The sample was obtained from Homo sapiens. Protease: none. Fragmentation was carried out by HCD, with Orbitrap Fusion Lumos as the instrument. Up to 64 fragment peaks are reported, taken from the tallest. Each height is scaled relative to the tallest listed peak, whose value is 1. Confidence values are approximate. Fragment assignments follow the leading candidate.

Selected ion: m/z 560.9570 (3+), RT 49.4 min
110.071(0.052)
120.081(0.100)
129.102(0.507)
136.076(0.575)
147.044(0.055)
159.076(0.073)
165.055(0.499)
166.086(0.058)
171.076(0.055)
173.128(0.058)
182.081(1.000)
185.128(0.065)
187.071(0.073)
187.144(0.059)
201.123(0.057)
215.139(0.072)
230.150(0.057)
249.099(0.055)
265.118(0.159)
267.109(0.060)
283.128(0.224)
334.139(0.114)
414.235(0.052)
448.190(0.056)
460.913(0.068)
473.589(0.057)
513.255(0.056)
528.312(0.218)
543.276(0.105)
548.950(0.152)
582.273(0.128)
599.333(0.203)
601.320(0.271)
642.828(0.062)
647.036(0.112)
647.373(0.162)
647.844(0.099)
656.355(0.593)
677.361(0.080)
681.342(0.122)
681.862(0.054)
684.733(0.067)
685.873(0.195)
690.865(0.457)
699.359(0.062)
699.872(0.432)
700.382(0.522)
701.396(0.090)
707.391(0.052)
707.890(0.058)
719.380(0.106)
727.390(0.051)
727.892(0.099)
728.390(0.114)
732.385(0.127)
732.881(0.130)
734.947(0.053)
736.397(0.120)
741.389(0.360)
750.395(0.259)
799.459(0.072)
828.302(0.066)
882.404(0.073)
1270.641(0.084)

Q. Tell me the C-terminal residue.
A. Tyrosine, Y.

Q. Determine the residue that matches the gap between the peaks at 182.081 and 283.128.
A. Between the peaks lies a gap of 101.047, matching threonine (T), for which the residue mass is 101.048.

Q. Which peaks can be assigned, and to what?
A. 182.081 -> y(1); 283.128 -> y(2); 882.404 -> y(8); 230.150 -> b(2); 601.320 -> b(5); 700.382 -> b(6); 799.459 -> b(7); 599.333 -> b(11)(2+); 656.355 -> b(12)(2+); 699.872 -> b(13)(2+); 750.395 -> b(14)(2+); 265.118 -> y(2)-18; 647.844 -> b(12)-17(2+); 690.865 -> b(13)-18(2+); 741.389 -> b(14)-18(2+); 187.144 -> int. TI-28; 215.139 -> int. TI; 136.076 -> imm. Y

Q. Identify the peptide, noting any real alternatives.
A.
1. KTIEEVVGRANNSTY (prob. 0.99)

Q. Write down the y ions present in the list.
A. y1, y2 and y8.